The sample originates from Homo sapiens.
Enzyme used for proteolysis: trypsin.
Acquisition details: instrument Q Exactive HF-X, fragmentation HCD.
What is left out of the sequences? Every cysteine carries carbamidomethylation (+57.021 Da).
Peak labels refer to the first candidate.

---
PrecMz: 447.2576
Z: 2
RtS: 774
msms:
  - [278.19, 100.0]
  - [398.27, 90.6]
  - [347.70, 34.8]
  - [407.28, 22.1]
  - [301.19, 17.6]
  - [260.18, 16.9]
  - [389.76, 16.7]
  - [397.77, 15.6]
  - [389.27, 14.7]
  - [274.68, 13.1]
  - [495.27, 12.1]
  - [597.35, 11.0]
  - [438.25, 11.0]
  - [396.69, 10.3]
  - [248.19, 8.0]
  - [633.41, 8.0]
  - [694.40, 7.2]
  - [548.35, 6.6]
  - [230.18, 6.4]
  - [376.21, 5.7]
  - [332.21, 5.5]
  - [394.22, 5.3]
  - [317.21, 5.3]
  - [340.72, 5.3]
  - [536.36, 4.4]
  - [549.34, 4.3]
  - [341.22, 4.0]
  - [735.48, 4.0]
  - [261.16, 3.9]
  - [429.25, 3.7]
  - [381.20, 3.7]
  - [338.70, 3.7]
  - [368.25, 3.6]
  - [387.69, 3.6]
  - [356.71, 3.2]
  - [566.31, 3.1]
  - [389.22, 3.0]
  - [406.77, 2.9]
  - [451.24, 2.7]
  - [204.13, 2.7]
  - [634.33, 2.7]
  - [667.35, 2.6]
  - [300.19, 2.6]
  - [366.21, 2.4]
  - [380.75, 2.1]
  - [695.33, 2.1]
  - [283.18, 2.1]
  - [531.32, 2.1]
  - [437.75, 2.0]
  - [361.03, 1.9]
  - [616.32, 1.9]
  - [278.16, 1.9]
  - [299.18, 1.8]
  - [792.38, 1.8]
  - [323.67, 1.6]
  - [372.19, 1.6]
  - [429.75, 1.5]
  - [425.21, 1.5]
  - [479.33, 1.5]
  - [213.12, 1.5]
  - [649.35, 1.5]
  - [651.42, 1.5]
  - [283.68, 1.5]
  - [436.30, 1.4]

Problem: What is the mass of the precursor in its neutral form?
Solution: The m/z less the proton mass (1.00728), all multiplied by 2, is 892.501 Da.

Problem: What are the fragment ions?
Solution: y2 = 248.19, y5 = 634.33, b2 = 260.18, b4 = 479.33, b5^2+ = 323.67, b6^2+ = 372.19, y2-H2O = 230.18, y5-H3PO4 = 536.36, y5-H2O = 616.32, y6-H3PO4 = 633.41, b5-H3PO4 = 548.35, b5-H3PO4^2+ = 274.68, parent-H3PO4^2+ = 398.27, parent-H2O^2+ = 438.25

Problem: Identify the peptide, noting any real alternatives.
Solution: R[Label:13C(6)]PGR[Label:13C(6)]S[Phospho]PK[Label:2H(4)]
Estimated probability: 0.99

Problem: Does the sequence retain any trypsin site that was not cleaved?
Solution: No, none.

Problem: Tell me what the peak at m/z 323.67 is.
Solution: The ion observed at m/z 323.67 is b5^2+. It represents the first 5 residues (RPGRS), charge 2+.